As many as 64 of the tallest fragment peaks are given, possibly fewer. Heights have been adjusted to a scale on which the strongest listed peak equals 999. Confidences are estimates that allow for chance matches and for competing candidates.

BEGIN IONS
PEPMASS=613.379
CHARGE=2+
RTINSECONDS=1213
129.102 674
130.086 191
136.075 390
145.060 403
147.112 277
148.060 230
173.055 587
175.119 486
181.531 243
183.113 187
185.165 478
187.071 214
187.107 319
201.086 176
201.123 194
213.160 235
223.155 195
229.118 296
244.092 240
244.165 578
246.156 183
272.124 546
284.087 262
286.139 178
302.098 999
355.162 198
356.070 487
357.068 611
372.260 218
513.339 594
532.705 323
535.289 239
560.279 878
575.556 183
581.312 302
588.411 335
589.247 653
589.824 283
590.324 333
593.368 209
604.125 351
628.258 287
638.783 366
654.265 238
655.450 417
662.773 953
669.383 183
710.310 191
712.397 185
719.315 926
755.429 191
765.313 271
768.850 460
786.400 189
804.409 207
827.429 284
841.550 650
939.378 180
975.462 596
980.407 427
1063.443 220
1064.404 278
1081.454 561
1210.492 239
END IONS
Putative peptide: AEAIK[+58.0055]ALVKPK
Chance of being right: 75%
Close rivals: other, 25%
Precursor neutral mass: 1224.743 Da
Matched peaks: 147.112 = y1, 244.165 = y2, 372.260 = y3, 655.450 = y6, 841.550 = y7, 513.339 = y9 2+, 201.086 = b2, 272.124 = b3, 755.429 = b7, 129.102 = y1-H2O, 130.086 = y1-NH3

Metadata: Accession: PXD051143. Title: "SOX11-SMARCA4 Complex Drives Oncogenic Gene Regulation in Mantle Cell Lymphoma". Organism of origin: Homo sapiens. Experimental condition: strain: JVM2; material: nuclear protein extract; genotype: BioID2-SOX11 fusion; treatment: doxycycline 0.1 ug/mL and biotin 50 uM; time: 24 h; extract: streptavidin pull-down of biotinylated proteins. Proteolysis: trypsin. Mass spectrometer Orbitrap Fusion Lumos, fragmentation HCD.